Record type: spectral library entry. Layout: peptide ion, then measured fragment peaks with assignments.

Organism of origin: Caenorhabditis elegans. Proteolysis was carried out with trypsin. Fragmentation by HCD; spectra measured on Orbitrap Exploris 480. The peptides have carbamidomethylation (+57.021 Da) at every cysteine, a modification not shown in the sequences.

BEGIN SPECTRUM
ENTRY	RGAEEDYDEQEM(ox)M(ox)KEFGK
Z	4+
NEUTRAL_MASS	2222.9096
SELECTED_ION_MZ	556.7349
ProductMz RA        Ion
-----------------------------
129.102   12        y1-H2O
130.049   6
130.085   5         y1-NH3
136.075   100       imm. Y
147.112   11        y1
175.118   4
181.060   4
201.122   3
204.133   14        y2
217.081   6         int. ED-CO
227.064   4         int. ED-H2O
245.076   7         int. ED
251.102   10        int. DY-CO
257.169   3         a3
279.096   8         int. DY
285.165   16        b3
351.200   10        y3
386.213   6         a4
414.207   32        b4
442.239   3
480.243   6         y4
507.746   4
514.276   5
515.258   4
516.232   6         y8²⁺
525.239   4         b5-H2O
539.748   6
543.248   21        b5
547.293   12
548.263   3
548.773   6
571.253   3         y9-H2O²⁺
571.749   8         y9-NH3²⁺
580.255   6         y9²⁺
586.292   6
603.772   8
608.341   3         y5
612.781   3         y10-CH4SO²⁺
613.279   5
622.257   3
635.770   8         y10-H2O²⁺
636.268   9         y10-NH3²⁺
638.301   5
640.269   10        b6-H2O
641.263   4
644.775   10        y10²⁺
658.275   78        b6
670.296   15        y11-CH4SO²⁺
693.288   5         y11-H2O²⁺
699.409   7
702.290   24        y11²⁺
703.805   3
751.819   5         y12-CH4SO²⁺
783.829   5         y12²⁺
784.321   5
803.345   4
821.337   7         b7
837.379   4
838.386   5
841.338   5         y13²⁺
902.400   3         y7
936.359   6         b8
967.451   4         y8-CH4SO
1031.444  3         y8
END SPECTRUM
Posterior probability: 0.99

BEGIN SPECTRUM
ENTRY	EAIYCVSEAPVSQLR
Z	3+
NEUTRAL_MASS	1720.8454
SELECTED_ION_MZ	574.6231
ProductMz RA        Ion
-----------------------------
120.081   19
129.102   14
130.065   23
132.080   8
133.043   7         imm. C(cam)
136.075   19        imm. Y
141.102   47
145.096   7
147.112   10
159.091   44
169.133   18
173.091   14        a2
173.128   6
175.119   17        y1
183.076   6         b2-H2O
185.164   36
187.087   13
197.128   11
199.070   10
199.180   7
201.087   14        b2
213.160   12
216.097   9
217.081   6
244.166   13
268.165   10        int. APV
272.174   32
276.159   5
284.159   6         int. PVS
300.168   17
324.099   6
329.126   7
350.210   42        y6²⁺
389.246   9
459.223   7         b4-H2O
503.291   34        y4
521.265   5
602.360   14        y5
606.313   8
617.355   12
637.259   6         b5
645.324   5
699.413   100       y6
707.372   7
717.327   6
736.329   6         b6
746.405   17
762.414   7
770.451   15        y7
775.867   6
783.870   6
788.344   6
819.404   7
832.897   6
833.450   6
847.448   73
899.487   13        y8
907.443   6
911.935   6
921.461   6
934.496   21
986.520   9         y9
1033.525  9
1034.515  10
END SPECTRUM
Posterior probability: 0.99